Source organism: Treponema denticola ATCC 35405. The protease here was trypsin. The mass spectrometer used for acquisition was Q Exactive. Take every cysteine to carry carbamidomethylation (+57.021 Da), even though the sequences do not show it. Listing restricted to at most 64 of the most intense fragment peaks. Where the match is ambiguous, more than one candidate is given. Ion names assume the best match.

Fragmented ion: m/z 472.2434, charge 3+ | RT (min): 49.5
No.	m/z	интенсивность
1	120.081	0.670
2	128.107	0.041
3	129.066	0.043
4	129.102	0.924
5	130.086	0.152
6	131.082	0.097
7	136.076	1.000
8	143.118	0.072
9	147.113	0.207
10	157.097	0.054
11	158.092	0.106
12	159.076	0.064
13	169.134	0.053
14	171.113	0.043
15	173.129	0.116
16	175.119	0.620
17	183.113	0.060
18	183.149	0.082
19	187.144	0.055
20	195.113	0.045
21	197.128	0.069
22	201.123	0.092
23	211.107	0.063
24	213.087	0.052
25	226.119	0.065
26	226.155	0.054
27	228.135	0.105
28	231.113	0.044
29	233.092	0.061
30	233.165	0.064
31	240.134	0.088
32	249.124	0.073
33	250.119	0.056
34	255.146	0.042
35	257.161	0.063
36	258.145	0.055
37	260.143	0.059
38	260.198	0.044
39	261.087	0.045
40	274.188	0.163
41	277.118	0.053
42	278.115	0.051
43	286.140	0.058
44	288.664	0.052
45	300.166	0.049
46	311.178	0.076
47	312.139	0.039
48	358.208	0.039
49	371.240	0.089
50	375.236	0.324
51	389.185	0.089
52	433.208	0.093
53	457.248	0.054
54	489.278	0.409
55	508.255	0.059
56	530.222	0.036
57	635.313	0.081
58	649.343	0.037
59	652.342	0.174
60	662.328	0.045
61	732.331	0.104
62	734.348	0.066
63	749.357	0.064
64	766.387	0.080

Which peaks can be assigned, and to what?
175.119 (y(1) +R) | 274.188 (y(2) +V) | 375.236 (y(3) +T) | 489.278 (y(4) +N) | 652.342 (y(5) +Y) | 766.387 (y(6) +N) | 260.143 (b(2) +MK) | 389.185 (b(3) +E) | 649.343 (b(5) +FL) | 158.092 (y(1)-NH3) | 257.161 (y(2)-NH3) | 358.208 (y(3)-NH3) | 635.313 (y(5)-NH3) | 749.357 (y(6)-NH3) | 173.129 (int. TV-CO) | 183.113 (int. TV-H2O) | 201.123 (int. TV) | 228.135 (int. LN) | 240.134 (int. KE-H2O) | 249.124 (int. EF-CO) | 250.119 (int. NY-CO) | 258.145 (int. KE) | 277.118 (int. EF) | 278.115 (int. NY) | 120.081 (immonium F) | 136.076 (immonium Y)

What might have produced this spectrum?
{"MKEFLNYNTVR": "98%"}

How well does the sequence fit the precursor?
The calculated value is m/z 472.2431, and the resulting error is +0.6 ppm.

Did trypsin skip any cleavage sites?
It contains 1, located after K2.

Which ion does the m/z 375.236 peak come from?
The peak at m/z 375.236 comes from y(3), that is, the last 3 residues (TVR), charge 1+.

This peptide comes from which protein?
Phosphoribosyl transferase domain protein (TDE_1545, Q73MG3), residues 1 to 11.